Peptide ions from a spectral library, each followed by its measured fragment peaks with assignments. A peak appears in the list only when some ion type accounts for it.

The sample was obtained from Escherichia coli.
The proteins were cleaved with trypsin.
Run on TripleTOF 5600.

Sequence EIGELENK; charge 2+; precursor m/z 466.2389
129.1010 7 y1-H2O
187.0708 25 internal GE
215.1350 33 a2
225.1232 13 b2-H2O
243.1337 6 b2
261.1561 17 y2
300.1558 16 b3
372.1898 11 y3-H2O
390.2012 14 y3
411.1895 33 b4-H2O
429.1990 6 b4
457.2328 10 p-H2O^2+
486.2583 8 y4-NH3
503.2768 63 y4
632.3350 9 y5
653.3161 5 b6-H2O
671.3468 20 y6-H2O
689.3412 100 y6
Match confidence: 0.99